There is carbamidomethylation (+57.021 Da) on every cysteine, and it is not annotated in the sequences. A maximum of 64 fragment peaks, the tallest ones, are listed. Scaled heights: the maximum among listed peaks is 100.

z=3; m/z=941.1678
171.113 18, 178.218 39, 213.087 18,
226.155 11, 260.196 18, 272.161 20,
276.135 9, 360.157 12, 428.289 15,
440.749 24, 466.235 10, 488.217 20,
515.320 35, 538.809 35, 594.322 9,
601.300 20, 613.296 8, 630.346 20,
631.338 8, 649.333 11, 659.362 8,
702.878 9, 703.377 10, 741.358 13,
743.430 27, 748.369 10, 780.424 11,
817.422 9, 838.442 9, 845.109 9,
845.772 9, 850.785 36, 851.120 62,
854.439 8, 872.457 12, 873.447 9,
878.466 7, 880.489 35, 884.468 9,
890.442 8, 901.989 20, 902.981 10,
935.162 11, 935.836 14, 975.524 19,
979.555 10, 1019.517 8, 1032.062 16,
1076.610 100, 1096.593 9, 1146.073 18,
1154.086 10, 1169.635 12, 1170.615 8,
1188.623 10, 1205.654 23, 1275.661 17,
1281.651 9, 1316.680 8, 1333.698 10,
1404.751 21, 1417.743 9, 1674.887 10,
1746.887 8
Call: LGTPDFQLFKNGVAQEPVHLDSPAIK - firm
Modifications: none | Calculated mass: 2820.4810 Da | Error: +0.2 ppm | Share of listed intensity explained: 83% | Bond coverage: 19 of 25 | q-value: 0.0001 | Observed mass: 2820.482 Da | Order not fixed by the main ion series: L1-G2, P4-D5, F6-Q7, G12-V13, P23-A24, I25-K26
Peak labels: y2 at 260.196, y4 at 428.289, y5 at 515.320, y6 at 630.346, y7 at 743.430, y8 at 880.489, y8²⁺ at 440.749, y9 at 979.555, y10 at 1076.610, y10²⁺ at 538.809, y11 at 1205.654, y12 at 1333.698, y13 at 1404.751, y13²⁺ at 702.878, y16 at 1674.887, y17²⁺ at 901.989, y18²⁺ at 975.524, y19²⁺ at 1032.062, y21²⁺ at 1169.635, y23²⁺ at 1275.661, y23³⁺ at 850.785, y24³⁺ at 884.468, b2 at 171.113, b3 at 272.161, b8 at 872.457, b9 at 1019.517, b11²⁺ at 631.338, b13 at 1417.743, b16²⁺ at 873.447, b20²⁺ at 1096.593, b21²⁺ at 1154.086, b24²⁺ at 1281.651, y11-NH3 at 1188.623, y11-H2O²⁺ at 594.322, y12-NH3 at 1316.680, b5-H2O at 466.235, b6-H2O at 613.296, b7-H2O at 741.358, b8-H2O at 854.439, parent-H2O³⁺ at 935.162, int PD at 213.087, int FQ at 276.135, int PDF at 360.157, int PDFQ at 488.217, int PDFQL at 601.300, int PVHLDS at 649.333, int PDFQLF at 748.369, y13²⁺ iso1 at 703.377, y23³⁺ iso1 at 851.120

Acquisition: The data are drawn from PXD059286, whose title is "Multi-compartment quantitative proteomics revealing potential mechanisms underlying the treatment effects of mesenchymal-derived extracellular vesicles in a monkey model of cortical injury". Organism of origin: Macaca mulatta. Digest: trypsin. Recorded with HCD fragmentation (instrument: Orbitrap Fusion Lumos).